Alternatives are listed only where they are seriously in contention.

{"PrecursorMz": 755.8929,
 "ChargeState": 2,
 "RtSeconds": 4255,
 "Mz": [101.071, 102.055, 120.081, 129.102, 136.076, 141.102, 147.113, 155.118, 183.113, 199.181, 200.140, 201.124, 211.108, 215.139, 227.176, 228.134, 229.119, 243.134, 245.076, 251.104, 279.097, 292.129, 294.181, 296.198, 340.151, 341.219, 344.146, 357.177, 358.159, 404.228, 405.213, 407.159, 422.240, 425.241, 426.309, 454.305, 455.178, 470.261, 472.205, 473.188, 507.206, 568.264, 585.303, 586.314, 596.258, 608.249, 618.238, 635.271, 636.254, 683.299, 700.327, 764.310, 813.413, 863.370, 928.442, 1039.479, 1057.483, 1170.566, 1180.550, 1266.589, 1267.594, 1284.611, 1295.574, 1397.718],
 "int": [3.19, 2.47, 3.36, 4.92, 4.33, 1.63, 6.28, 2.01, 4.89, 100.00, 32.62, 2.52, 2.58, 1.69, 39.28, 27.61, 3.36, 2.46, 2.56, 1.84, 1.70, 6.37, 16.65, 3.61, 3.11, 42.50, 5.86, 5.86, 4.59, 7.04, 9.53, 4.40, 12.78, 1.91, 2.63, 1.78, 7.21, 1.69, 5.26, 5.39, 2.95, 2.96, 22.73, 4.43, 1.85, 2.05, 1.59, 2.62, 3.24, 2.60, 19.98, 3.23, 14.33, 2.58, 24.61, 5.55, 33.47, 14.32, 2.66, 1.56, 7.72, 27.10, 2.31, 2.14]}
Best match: LINLEDLDYQFK
Match confidence: 0.99
Competing matches: none
Mods: none | Monoisotopic mass: 1509.7715 Da | Precursor mass error: -0.2 ppm | Explained intensity: 91% | Bond coverage: 10 of 11 | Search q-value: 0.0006 | From protein: Serine-repeat antigen protein 6 (SERA6, Q9TY96) | Residues: 405-416 | Organism: Plasmodium falciparum | Specificity: one end was not made by the enzyme
Fragment ions: {"y1": 147.113, "y2": 294.181, "y3": 422.240, "y4": 585.303, "y5": 700.327, "y6": 813.413, "y7": 928.442, "y8": 1057.483, "y9": 1170.566, "y10": 1284.611, "b2": 227.176, "b3": 341.219, "b4": 454.305, "y1-H2O": 129.102, "y3-H2O": 404.228, "y3-NH3": 405.213, "y5-NH3": 683.299, "y8-H2O": 1039.479, "y10-NH3": 1267.594, "a2": 199.181, "a4": 426.309, "internal IN-CO": 200.140, "internal DL-CO": 201.124, "internal LE-CO": 215.139, "internal IN": 228.134, "internal DL": 229.119, "internal LE": 243.134, "internal ED": 245.076, "internal DY-CO": 251.104, "internal DY": 279.097, "internal YQ": 292.129, "internal LED-H2O": 340.151, "internal DLD": 344.146, "internal NLE": 357.177, "internal LED": 358.159, "internal DYQ": 407.159, "internal INLE": 470.261, "internal NLED": 472.205, "internal EDLD": 473.188, "internal DLDY": 507.206, "Q immonium": 101.071, "E immonium": 102.055, "F immonium": 120.081, "Y immonium": 136.076}

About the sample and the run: The sample material stems from Plasmodium falciparum 3D7. Sample conditions: material: schizonts (in human erythrocytes); extract: anti-HA immunoprecipitate, SDS-PAGE gel band; fraction: gel band C. For digestion, trypsin was used. MS/MS on Orbitrap Fusion Lumos, fragmentation by HCD.